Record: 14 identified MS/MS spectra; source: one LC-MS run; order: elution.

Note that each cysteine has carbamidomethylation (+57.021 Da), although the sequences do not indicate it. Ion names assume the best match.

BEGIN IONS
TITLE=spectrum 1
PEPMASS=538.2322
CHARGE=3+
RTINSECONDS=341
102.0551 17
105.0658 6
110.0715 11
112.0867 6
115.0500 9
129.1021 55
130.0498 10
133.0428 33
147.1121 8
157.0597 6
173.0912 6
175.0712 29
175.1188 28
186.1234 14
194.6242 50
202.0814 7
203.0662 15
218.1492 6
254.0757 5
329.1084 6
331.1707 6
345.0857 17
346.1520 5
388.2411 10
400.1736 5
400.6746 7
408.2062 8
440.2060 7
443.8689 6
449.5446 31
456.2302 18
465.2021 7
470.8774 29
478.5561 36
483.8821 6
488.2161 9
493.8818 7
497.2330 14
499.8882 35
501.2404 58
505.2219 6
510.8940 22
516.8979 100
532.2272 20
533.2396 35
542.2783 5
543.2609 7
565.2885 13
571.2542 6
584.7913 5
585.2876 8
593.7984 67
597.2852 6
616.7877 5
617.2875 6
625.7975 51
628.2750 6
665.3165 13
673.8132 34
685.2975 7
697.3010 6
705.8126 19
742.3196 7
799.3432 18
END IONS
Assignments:
175.1188	y1
388.2411	y3
194.6242	y3 2+
331.1707	y6 2+
440.2060	y8 2+
533.2396	y10 2+
597.2852	y11 2+
625.7975	y12 2+
705.8126	y13 2+
470.8774	y13 3+
499.8882	y14 3+
203.0662	b2
543.2609	y5-NH3
408.2062	y8-CH4SO 2+
501.2404	y10-CH4SO 2+
565.2885	y11-CH4SO 2+
593.7984	y12-CH4SO 2+
616.7877	y12-H2O 2+
617.2875	y12-NH3 2+
673.8132	y13-CH4SO 2+
697.3010	y13-NH3 2+
345.0857	b3-H2O
175.0712	a2
516.8979	parent-CH4SO 3+
532.2272	parent-H2O 3+
346.1520	int(CGK)
102.0551	Imm-E
112.0867	Imm-R-NH3
133.0428	Imm-C(cam)
Top candidate: DSCGKGEM[+15.9949]ATGN[+0.9840]GRR (very strong)

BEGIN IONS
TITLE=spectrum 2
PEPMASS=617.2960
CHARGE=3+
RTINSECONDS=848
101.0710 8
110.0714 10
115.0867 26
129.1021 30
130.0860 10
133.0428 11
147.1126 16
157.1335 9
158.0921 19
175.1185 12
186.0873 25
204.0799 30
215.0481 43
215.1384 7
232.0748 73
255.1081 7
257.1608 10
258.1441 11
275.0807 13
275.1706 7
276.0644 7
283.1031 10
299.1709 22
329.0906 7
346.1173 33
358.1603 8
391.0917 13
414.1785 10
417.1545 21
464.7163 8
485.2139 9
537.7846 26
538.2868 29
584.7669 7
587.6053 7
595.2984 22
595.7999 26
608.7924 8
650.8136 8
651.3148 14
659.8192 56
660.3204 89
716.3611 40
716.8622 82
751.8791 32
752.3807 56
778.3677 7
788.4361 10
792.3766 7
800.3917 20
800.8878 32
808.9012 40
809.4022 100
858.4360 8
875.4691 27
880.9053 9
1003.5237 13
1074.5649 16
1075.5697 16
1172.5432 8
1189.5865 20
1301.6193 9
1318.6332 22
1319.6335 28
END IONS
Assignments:
147.1126	y1
275.1706	y2
788.4361	y6
875.4691	y7
1003.5237	y8
1074.5649	y9
537.7846	y9 2+
1189.5865	y10
595.2984	y10 2+
1318.6332	y11
659.8192	y11 2+
716.3611	y12 2+
751.8791	y13 2+
808.9012	y14 2+
232.0748	b2
346.1173	b3
417.1545	b4
129.1021	y1-H2O
130.0860	y1-NH3
257.1608	y2-H2O
258.1441	y2-NH3
858.4360	y7-NH3
650.8136	y11-H2O 2+
800.3917	y14-NH3 2+
329.0906	b3-NH3
204.0799	a2
158.0921	int(NA-CO)
186.0873	int(NA)
275.0807	int(CN)
299.1709	int(NAI)
358.1603	int(IED)
101.0710	Imm-Q
133.0428	Imm-C(cam)
538.2868	y9 2+ isotope
595.7999	y10 2+ isotope
651.3148	y11-H2O 2+ isotope
660.3204	y11 2+ isotope
716.8622	y12 2+ isotope
752.3807	y13 2+ isotope
800.8878	y14-NH3 2+ isotope
809.4022	y14 2+ isotope
1075.5697	y9 isotope
1319.6335	y11 isotope
Top candidate: ACNAIEDAQSTRQQQK via the M+2 peak (very strong)

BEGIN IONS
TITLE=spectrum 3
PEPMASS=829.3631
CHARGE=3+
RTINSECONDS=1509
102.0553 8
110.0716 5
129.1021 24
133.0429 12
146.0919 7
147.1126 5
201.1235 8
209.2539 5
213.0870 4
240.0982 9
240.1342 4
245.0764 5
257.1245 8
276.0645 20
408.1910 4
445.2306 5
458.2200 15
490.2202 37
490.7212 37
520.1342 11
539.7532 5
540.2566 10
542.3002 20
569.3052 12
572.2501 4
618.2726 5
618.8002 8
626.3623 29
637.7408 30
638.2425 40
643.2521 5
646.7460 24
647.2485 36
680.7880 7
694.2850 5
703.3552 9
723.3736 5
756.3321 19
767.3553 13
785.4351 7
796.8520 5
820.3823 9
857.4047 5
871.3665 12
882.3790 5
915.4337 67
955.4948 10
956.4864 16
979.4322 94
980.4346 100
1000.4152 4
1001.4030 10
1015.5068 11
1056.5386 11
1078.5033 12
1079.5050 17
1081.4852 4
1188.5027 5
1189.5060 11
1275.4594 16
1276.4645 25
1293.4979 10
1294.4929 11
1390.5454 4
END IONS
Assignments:
147.1126	y1
408.1910	y4
767.3553	y7
882.3790	y8
979.4322	y9
490.2202	y9 2+
1078.5033	y10
539.7532	y10 2+
257.1245	b2
646.7460	b10 2+
129.1021	y1-H2O
703.3552	y7-CH4SO
915.4337	y9-CH4SO
458.2200	y9-CH4SO 2+
240.0982	b2-NH3
643.2521	b5-NH3
756.3321	b6-NH3
871.3665	b7-NH3
1275.4594	b10-NH3
637.7408	b10-H2O 2+
694.2850	b11-H2O 2+
520.1342	int(DECD)
572.2501	int(PDACK)
102.0553	Imm-E
133.0429	Imm-C(cam)
490.7212	y9 2+ isotope
540.2566	y10 2+ isotope
638.2425	b10-H2O 2+ isotope
647.2485	b10 2+ isotope
980.4346	y9 isotope
1079.5050	y10 isotope
1276.4645	b10-NH3 isotope
Top candidate: QQCKDIDECDIVPDACKGGM[+15.9949]K via the M+3 peak (strong)

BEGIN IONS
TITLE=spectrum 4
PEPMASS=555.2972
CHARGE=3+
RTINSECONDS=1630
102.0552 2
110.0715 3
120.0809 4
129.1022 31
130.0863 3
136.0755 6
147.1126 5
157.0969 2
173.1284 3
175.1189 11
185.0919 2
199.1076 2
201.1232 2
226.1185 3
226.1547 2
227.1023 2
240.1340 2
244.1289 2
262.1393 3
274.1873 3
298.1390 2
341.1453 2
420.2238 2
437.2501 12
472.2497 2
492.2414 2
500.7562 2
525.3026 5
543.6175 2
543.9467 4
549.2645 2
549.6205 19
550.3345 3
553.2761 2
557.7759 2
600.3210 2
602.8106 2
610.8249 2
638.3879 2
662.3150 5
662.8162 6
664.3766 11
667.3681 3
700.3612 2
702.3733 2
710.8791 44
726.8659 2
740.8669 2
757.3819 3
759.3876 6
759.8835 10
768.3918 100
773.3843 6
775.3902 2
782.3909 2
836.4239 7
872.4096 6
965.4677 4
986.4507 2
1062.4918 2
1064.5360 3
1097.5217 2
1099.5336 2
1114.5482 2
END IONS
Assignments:
175.1189	y1
274.1873	y2
437.2501	y3
550.3345	y4
664.3766	y5
836.4239	y7
965.4677	y8
1064.5360	y9
610.8249	y10 2+
667.3681	y11 2+
710.8791	y12 2+
768.3918	y13 2+
244.1289	b2
500.7562	b9 2+
1114.5482	b10
557.7759	b10 2+
420.2238	y3-NH3
702.3733	y12-NH3 2+
759.3876	y13-H2O 2+
759.8835	y13-NH3 2+
226.1185	b2-H2O
227.1023	b2-NH3
492.2414	b9-NH3 2+
1097.5217	b10-NH3
549.2645	b10-NH3 2+
549.6205	parent-NH3 3+
173.1284	int(SL-CO)
201.1232	int(SL)
472.2497	int(N[+0.9840]SLR)
102.0552	Imm-E
136.0755	Imm-Y
Top candidate: KN[+0.9840]SLRVEGDNIYVR (very strong)

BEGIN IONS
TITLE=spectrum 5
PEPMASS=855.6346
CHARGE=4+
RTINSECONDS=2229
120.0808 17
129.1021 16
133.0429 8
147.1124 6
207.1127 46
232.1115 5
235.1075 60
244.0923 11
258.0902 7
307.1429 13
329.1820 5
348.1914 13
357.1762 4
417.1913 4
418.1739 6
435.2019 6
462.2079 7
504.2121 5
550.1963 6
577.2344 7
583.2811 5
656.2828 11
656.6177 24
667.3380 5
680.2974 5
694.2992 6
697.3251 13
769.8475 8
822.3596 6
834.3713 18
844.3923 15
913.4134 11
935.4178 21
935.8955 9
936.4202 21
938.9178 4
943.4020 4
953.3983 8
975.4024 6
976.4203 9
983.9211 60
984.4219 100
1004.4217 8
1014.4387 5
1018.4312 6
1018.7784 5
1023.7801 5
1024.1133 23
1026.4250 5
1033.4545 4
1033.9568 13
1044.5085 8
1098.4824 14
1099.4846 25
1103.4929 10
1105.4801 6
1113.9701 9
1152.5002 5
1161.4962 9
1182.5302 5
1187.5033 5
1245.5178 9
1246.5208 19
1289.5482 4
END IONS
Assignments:
147.1124	y1
307.1429	y2
435.2019	y3
694.2992	y5
822.3596	y6
953.3983	y7
1161.4962	y9
1289.5482	y10
983.9211	y15 2+
656.2828	y15 3+
1033.4545	y16 2+
1023.7801	y24 3+
235.1075	b2
348.1914	b3
1044.5085	b9
129.1021	y1-H2O
417.1913	y3-H2O
418.1739	y3-NH3
504.2121	y8-NH3 2+
975.4024	y15-NH3 2+
207.1127	a2
550.1963	int(PCYE)
583.2811	int(PKDNQ)
697.3251	int(PKDNQN)
120.0808	Imm-F
133.0429	Imm-C(cam)
656.6177	y15 3+ isotope
984.4219	y15 2+ isotope
1024.1133	y24 3+ isotope
1033.9568	y16 2+ isotope
Top candidate: SFIPKDNQNFCVPCYEKQHAMQCVQCK via the M+3 peak (very strong)

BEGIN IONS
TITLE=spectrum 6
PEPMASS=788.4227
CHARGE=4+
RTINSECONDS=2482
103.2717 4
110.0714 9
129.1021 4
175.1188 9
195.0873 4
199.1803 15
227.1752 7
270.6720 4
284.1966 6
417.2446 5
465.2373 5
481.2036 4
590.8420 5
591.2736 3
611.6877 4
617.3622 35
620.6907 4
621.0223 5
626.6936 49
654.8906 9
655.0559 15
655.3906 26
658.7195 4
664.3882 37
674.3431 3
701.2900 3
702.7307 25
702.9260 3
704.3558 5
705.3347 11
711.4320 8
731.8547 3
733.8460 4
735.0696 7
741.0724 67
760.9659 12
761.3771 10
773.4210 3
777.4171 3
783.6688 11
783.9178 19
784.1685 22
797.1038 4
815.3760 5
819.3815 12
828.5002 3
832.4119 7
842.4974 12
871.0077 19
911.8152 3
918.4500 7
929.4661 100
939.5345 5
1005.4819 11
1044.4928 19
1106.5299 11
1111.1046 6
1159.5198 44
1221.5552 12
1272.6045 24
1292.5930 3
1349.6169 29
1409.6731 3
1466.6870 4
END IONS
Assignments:
175.1188	y1
417.2446	y3
674.3431	y5
761.3771	y6
832.4119	y7
929.4661	y8
465.2373	y8 2+
1044.4928	y9
1159.5198	y10
1272.6045	y11
1409.6731	y12
705.3347	y12 2+
1466.6870	y13
733.8460	y13 2+
815.3760	y14 2+
270.6720	b4 2+
590.8420	b10 2+
654.8906	b11 2+
711.4320	b12 2+
760.9659	b13 2+
842.4974	b14 2+
871.0077	b15 2+
939.5345	b16 2+
626.6936	b16 3+
664.3882	b17 3+
702.7307	b18 3+
1111.1046	b19 2+
741.0724	b19 3+
773.4210	b20 3+
797.1038	b21 3+
911.8152	b24 3+
783.6688	parent-H2O 4+
783.9178	parent-NH3 4+
195.0873	int(GH)
481.2036	int(HLDD)
110.0714	Imm-H
655.3906	b11 2+ isotope
784.1685	parent-NH3 4+ isotope
Top candidate: RLNRPLTLSEKIVYGHLDDPASQEIER via the M+1 peak (very strong)

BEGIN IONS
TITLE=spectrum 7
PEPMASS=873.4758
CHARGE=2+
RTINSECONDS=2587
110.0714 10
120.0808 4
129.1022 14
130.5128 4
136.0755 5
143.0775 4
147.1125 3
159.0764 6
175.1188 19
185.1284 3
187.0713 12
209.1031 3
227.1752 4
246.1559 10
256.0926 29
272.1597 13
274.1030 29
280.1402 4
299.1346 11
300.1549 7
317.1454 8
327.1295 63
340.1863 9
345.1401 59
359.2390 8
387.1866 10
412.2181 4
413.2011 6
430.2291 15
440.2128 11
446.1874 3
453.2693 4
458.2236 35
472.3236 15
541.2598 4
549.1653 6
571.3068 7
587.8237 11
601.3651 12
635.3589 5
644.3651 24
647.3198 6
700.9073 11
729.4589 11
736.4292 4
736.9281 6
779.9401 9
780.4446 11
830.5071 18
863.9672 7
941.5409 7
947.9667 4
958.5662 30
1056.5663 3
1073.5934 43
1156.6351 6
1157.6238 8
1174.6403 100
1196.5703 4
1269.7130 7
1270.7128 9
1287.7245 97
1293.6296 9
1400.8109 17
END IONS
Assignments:
175.1188	y1
246.1559	y2
359.2390	y3
472.3236	y4
601.3651	y5
729.4589	y6
830.5071	y7
958.5662	y8
1073.5934	y9
1174.6403	y10
587.8237	y10 2+
1287.7245	y11
644.3651	y11 2+
1400.8109	y12
700.9073	y12 2+
736.4292	y13 2+
779.9401	y14 2+
187.0713	b2
274.1030	b3
345.1401	b4
458.2236	b5
571.3068	b6
941.5409	y8-NH3
1056.5663	y9-NH3
1156.6351	y10-H2O
1157.6238	y10-NH3
1269.7130	y11-H2O
635.3589	y11-H2O 2+
256.0926	b3-H2O
327.1295	b4-H2O
440.2128	b5-H2O
159.0764	a2
317.1454	a4
430.2291	a5
863.9672	parent-H2O 2+
185.1284	int(AI)
227.1752	int(IL)
272.1597	int(SAI)
387.1866	int(DSAI)
446.1874	int(TDQT)
736.9281	y13 2+ isotope
780.4446	y14 2+ isotope
1270.7128	y11-H2O isotope
Top candidate: ADSAILTDQTKELLAR via the M+1 peak (very strong)

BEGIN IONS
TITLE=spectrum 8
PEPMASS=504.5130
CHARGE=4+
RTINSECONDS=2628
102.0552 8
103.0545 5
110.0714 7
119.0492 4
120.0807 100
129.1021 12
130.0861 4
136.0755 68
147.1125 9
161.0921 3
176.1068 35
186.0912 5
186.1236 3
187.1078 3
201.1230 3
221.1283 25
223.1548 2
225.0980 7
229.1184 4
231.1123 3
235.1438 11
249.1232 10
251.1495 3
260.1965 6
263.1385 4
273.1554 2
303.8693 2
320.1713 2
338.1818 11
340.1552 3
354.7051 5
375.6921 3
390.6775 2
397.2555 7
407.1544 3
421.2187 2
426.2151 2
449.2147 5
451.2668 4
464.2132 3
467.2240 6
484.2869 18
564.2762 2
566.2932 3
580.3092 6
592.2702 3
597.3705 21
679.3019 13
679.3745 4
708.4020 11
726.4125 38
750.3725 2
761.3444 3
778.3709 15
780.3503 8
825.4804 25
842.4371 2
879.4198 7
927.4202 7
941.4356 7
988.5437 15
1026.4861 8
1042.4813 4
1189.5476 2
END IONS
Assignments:
147.1125	y1
260.1965	y2
397.2555	y3
484.2869	y4
597.3705	y5
726.4125	y6
825.4804	y7
988.5437	y8
249.1232	b2
927.4202	b8
464.2132	b8 2+
1026.4861	b9
1189.5476	b10
129.1021	y1-H2O
130.0861	y1-NH3
708.4020	y6-H2O
354.7051	y6-H2O 2+
231.1123	b2-H2O
221.1283	a2
186.1236	int(GK)
201.1230	int(LS)
223.1548	int(HI-CO)
225.0980	int(SH)
229.1184	int(VE)
235.1438	int(VY-CO)
251.1495	int(HI)
263.1385	int(VY)
273.1554	int(SGK)
320.1713	int(LSH-H2O)
338.1818	int(LSH)
407.1544	int(YQD)
451.2668	int(LSHI)
467.2240	int(ELSH)
102.0552	Imm-E
110.0714	Imm-H
120.0807	Imm-F
136.0755	Imm-Y
Top candidate: FTSGKYQDVYVELSHIK via the M+1 peak (very strong)

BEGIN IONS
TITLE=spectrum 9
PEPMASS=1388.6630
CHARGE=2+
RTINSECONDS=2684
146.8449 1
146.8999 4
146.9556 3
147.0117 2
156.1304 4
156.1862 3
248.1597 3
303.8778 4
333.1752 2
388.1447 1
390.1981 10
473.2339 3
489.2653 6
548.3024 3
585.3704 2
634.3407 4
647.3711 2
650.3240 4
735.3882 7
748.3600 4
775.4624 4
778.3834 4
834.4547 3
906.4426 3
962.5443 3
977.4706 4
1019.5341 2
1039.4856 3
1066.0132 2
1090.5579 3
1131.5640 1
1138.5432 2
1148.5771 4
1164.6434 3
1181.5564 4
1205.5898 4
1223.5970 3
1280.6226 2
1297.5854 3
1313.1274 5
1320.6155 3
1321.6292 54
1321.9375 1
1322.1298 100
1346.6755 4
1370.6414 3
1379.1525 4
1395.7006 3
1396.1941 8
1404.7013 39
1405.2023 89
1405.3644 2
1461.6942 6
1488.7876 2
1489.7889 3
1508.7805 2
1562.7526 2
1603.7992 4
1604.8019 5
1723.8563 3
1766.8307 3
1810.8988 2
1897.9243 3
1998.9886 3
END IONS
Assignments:
248.1597	y2
634.3407	y6
735.3882	y7
834.4547	y8
962.5443	y9
1164.6434	y11
1508.7805	y14
1723.8563	y17
1810.8988	y18
1897.9243	y19
1998.9886	y20
388.1447	b4
1379.1525	parent-H2O 2+
Top candidate: SENGLEFTSSGSANTETTKVTGSLETK via the M+1 peak (strong)

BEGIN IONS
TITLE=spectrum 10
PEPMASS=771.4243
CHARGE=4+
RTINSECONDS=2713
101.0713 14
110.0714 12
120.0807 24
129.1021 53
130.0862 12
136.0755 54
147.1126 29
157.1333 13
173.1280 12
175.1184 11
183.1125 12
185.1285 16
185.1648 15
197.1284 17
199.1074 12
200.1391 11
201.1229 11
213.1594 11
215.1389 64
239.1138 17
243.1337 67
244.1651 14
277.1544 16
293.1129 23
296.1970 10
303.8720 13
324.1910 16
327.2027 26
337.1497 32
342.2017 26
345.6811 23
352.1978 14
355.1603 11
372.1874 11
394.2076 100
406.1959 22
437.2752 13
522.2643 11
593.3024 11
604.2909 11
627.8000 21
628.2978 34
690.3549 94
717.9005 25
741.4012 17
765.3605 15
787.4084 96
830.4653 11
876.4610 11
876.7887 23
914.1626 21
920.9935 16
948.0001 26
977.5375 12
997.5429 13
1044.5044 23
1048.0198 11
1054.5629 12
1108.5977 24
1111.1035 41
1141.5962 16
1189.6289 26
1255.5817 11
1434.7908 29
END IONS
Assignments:
175.1184	y1
522.2643	y4
593.3024	y5
690.3549	y6
345.6811	y6 2+
787.4084	y7
394.2076	y7 2+
997.5429	y9
1054.5629	y10
1141.5962	y11
948.0001	y18 2+
1111.1035	y21 2+
243.1337	b2
342.2017	b3
324.1910	b3-H2O
437.2752	b4-H2O
215.1389	a2
185.1648	int(LV-CO)
199.1074	int(PT)
213.1594	int(LV)
277.1544	int(LY)
293.1129	int(YE)
327.2027	int(PTK)
406.1959	int(LYE)
136.0755	Imm-Y
Top candidate: ELVLYEIPTKPGEKKDVSGPLPPAYSPR via the M+2 peak (strong)

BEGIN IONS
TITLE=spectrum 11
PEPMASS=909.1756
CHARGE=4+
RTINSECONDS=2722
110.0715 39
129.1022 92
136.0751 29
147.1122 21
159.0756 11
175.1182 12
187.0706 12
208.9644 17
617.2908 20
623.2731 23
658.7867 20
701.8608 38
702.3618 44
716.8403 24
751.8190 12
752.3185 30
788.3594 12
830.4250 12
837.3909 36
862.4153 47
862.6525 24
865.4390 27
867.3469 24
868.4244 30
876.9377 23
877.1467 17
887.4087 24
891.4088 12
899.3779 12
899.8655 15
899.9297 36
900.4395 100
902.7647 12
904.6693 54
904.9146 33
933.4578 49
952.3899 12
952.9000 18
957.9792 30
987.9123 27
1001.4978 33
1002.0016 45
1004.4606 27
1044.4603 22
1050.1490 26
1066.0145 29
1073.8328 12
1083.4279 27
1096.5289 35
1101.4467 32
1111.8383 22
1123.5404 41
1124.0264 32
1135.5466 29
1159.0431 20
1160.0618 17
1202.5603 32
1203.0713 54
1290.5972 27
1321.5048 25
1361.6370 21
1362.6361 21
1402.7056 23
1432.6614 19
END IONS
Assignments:
147.1122	y1
862.4153	y7
933.4578	y8
1096.5289	y9
617.2908	y10 2+
1290.5972	y11
1361.6370	y12
1432.6614	y13
716.8403	y13 2+
865.4390	y16 2+
957.9792	y18 2+
1001.4978	y19 2+
1066.0145	y20 2+
1123.5404	y21 2+
1159.0431	y22 2+
1202.5603	y23 2+
1111.8383	y31 3+
187.0706	b2
623.2731	b6
752.3185	b7
867.3469	b8
1101.4467	b10
658.7867	b12 2+
751.8190	b14 2+
952.3899	b18 2+
987.9123	b19 2+
1044.4603	b20 2+
129.1022	y1-H2O
1083.4279	b10-H2O
159.0756	a2
904.6693	parent-NH3 4+
110.0715	Imm-H
136.0751	Imm-Y
904.9146	parent-NH3 4+ isotope
952.9000	b18 2+ isotope
1002.0016	y19 2+ isotope
1203.0713	y23 2+ isotope
1362.6361	y12 isotope
Top candidate: GEIDAHEDSFKSADESGQALLAAGHYASDEVREK via the M+1 peak (very strong)

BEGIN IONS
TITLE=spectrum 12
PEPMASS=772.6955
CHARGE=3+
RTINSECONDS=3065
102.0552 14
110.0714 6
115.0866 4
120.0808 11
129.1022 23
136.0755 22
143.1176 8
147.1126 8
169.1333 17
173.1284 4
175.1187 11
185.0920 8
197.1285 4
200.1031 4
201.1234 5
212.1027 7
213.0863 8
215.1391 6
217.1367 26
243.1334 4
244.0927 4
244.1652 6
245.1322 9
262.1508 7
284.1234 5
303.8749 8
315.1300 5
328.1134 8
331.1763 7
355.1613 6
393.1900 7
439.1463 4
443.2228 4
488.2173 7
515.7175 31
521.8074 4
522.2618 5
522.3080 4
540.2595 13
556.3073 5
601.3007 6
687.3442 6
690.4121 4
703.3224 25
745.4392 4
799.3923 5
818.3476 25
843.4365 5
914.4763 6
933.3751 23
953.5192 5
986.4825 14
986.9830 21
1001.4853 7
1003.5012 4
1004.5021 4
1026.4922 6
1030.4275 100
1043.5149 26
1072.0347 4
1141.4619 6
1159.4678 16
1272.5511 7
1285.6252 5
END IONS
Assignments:
175.1187	y1
262.1508	y2
393.1900	y3
540.2595	y4
703.3224	y5
818.3476	y6
933.3751	y7
1030.4275	y8
515.7175	y8 2+
1159.4678	y9
1272.5511	y10
245.1322	b2
488.2173	b4
601.3007	b5
843.4365	b7
914.4763	b8
1043.5149	b9
522.2618	b9 2+
1141.4619	y9-H2O
1026.4922	b9-NH3
217.1367	a2
185.0920	int(PD-CO)
213.0863	int(PD)
215.1391	int(EI-CO)
243.1334	int(EI)
244.0927	int(EN)
315.1300	int(NAE)
328.1134	int(PDD)
443.2228	int(KNAE)
102.0552	Imm-E
120.0808	Imm-F
136.0755	Imm-Y
Top candidate: IMENLKNAEIEPDDYFMSR via the M+1 peak (very strong)

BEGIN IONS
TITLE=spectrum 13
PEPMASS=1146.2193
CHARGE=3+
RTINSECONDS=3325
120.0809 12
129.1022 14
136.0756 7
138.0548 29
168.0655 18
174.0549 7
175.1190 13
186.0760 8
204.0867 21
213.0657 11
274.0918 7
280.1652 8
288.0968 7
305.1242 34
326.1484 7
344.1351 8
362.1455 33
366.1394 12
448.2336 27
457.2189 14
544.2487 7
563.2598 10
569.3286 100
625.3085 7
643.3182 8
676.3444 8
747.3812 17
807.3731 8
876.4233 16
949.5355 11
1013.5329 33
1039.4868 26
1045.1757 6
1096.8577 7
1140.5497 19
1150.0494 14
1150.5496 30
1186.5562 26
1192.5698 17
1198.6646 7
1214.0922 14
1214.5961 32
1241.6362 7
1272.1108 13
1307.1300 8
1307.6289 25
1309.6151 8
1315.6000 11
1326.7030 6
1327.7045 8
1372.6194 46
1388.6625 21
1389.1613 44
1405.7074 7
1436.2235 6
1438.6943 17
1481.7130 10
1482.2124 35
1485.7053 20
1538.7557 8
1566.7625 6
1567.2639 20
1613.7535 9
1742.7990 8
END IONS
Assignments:
175.1190	y1
448.2336	y3
563.2598	y4
676.3444	y5
747.3812	y6
876.4233	y7
1039.4868	y8
1186.5562	y9
1315.6000	y10
1372.6194	y11
1485.7053	y12
1613.7535	y13
1742.7990	y14
1150.0494	y19 2+
1214.0922	y20 2+
1307.1300	y22 2+
1388.6625	y23 2+
1481.7130	y25 2+
305.1242	b2
362.1455	b3
288.0968	b2-NH3
344.1351	b3-H2O
457.2189	b4-H2O
544.2487	b5-H2O
643.3182	b6-H2O
1272.1108	b22-H2O 2+
1140.5497	parent-NH3 3+
120.0809	Imm-F
136.0756	Imm-Y
1150.5496	y19 2+ isotope
1214.5961	y20 2+ isotope
1389.1613	y23 2+ isotope
Top candidate: NW[+3.9949]GLSVYADKPETTKEQLGEFYEALDCLR (strong)

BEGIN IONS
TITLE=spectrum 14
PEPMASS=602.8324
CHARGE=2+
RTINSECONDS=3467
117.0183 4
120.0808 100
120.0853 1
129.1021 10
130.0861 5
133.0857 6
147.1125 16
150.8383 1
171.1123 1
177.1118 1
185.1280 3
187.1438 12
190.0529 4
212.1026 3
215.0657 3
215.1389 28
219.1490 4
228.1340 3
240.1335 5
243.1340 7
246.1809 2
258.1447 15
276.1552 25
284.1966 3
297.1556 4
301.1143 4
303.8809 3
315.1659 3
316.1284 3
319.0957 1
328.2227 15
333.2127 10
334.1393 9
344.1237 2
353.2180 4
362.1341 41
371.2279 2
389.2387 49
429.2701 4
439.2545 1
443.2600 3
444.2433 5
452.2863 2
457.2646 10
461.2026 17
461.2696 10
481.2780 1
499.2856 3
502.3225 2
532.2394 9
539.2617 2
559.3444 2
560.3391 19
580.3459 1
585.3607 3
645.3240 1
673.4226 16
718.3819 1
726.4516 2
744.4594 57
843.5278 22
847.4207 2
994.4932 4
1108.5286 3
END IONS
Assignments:
147.1125	y1
246.1809	y2
333.2127	y3
461.2696	y4
560.3391	y5
673.4226	y6
744.4594	y7
843.5278	y8
215.0657	b2
362.1341	b3
461.2026	b4
532.2394	b5
645.3240	b6
129.1021	y1-H2O
130.0861	y1-NH3
443.2600	y4-H2O
444.2433	y4-NH3
726.4516	y7-H2O
344.1237	b3-H2O
334.1393	a3
171.1123	int(VA)
185.1280	int(AI)
228.1340	int(VQ)
284.1966	int(VAI)
297.1556	int(VQS-H2O)
315.1659	int(VQS)
120.0808	Imm-F
Top candidate: [+27.9949]-DAFVAIVQSVK (strong)

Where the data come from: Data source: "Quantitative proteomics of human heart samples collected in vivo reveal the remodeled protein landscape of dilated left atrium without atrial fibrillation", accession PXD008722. Organism: Homo sapiens. Sample conditions: material: right atrium biopsy; clinical group: mitral valve regurgitation; fraction: 2. The proteins underwent trypsin digestion. Fragment spectra were generated by HCD and measured on Q Exactive.